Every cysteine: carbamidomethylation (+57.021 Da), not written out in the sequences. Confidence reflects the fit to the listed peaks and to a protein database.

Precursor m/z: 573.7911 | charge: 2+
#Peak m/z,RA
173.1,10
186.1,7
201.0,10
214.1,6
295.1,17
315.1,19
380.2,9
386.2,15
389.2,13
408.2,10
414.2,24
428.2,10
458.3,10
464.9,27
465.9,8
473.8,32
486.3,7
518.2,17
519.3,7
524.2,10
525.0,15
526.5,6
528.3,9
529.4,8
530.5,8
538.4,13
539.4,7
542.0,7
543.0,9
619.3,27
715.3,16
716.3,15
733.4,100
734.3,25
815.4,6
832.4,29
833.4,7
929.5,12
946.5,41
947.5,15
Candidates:
- SLNVNTENQK | secure, 99%
Elemental formula: C46H79N15O19 | Monoisotopic mass: 1145.5677 Da | Mass error: -0.0 ppm | Explained intensity: 73% | Peptide ends: one end was not made by the enzyme
Ions assigned: a2 = 173.1, b2 = 201.0, b3 = 315.1, a4 = 386.2, y3 = 389.2, b4 = 414.2, y8-H2O++ = 464.9, y8++ = 473.8, y4 = 518.2, y4 M+1 = 519.3, b5 = 528.3, y9++ = 530.5, y5 = 619.3, y6-H2O = 715.3, y6 = 733.4, y6 M+1 = 734.3, y7-NH3 = 815.4, y7 = 832.4, y7 M+1 = 833.4, y8-NH3 = 929.5, y8 = 946.5, y8 M+1 = 947.5

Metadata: The digesting enzyme was trypsin. These are CID spectra acquired on LTQ Orbitrap Velos. Expect fragment mass errors of up to 0.5 m/z.